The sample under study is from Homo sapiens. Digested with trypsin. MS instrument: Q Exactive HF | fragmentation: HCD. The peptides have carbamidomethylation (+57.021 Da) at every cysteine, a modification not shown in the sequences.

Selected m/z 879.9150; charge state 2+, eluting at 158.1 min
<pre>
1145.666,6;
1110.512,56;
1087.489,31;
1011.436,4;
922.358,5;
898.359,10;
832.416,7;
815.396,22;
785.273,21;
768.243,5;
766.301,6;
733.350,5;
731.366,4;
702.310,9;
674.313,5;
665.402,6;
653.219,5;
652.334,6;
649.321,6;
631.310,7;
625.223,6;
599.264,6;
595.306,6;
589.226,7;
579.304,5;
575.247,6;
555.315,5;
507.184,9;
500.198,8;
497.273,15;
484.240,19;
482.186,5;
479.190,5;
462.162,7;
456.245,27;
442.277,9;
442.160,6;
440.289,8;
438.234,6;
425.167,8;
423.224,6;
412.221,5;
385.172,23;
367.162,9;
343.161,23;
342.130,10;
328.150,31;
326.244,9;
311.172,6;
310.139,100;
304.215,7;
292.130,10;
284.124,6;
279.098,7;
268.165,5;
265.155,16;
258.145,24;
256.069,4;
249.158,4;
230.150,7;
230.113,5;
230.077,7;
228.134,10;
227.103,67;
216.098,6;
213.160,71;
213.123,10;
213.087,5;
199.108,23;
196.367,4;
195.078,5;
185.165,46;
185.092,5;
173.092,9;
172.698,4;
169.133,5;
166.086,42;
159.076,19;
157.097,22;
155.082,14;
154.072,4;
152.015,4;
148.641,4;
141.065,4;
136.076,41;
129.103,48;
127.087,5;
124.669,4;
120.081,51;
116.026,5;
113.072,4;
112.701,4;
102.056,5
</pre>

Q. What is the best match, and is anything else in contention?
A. VLLNDGGYYDPETGVF 0.99

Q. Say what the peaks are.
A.
y1 166.086
y2 265.155
y4 423.224
y6 649.321
b2 213.160
b3 326.244
b4 440.289
b5 555.315
b8 832.416
b10 1110.512
y6-H2O 631.310
b6-NH3 595.306
b7-NH3 652.334
b8-NH3 815.396
a2 185.165
internal DGG 230.077
internal TGV 258.145
internal PET-H2O 310.139
internal PET 328.150
internal DPE 342.130
internal LND 343.161
internal PETG 385.172
internal YYD 442.160
internal LLND 456.245
internal PETGV 484.240
immonium E 102.056
immonium F 120.081
immonium Y 136.076

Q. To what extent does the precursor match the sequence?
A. Against the calculated m/z of 879.9147, the error is +0.3 ppm.

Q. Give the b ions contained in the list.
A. b2, b3, b4, b5, b8 and b10.

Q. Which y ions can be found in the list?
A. y1, y2, y4 and y6.

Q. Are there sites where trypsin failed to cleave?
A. Missed cleavages: none.